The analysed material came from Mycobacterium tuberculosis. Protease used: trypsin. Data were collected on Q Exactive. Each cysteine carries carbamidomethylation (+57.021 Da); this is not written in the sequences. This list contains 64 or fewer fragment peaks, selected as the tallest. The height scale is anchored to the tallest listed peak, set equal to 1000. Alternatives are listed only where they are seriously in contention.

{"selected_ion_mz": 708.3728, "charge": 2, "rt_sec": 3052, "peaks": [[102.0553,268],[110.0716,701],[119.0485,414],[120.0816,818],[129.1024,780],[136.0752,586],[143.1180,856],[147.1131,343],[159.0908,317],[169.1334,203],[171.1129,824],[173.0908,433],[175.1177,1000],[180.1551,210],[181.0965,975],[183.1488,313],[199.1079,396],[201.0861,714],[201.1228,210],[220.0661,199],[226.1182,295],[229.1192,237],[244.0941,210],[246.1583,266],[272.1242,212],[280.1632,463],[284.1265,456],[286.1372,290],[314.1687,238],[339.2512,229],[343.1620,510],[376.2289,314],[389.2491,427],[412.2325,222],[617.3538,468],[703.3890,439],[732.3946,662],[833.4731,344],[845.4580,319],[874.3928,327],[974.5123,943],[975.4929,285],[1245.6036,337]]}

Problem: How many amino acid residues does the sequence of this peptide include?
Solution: Residue count: 13.

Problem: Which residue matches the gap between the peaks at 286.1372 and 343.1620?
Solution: Spacing 57.0248 -> glycine (G), residue mass 57.0215.

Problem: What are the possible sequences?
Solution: VADGVELDIDTLR [0.99]

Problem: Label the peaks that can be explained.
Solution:
imm. E: 102.0553
a2: 143.1180
b2: 171.1129
y1: 175.1177
int(ADG): 244.0941
int(DGV): 272.1242
b3: 286.1372
b4: 343.1620
y3: 389.2491
y5: 617.3538
y6: 732.3946
y7: 845.4580
y8: 974.5123

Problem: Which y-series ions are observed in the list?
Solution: y1, y3, y5, y6, y7 and y8.

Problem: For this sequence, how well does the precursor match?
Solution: The calculated m/z equals 708.3725; accordingly, the error equals +0.5 ppm.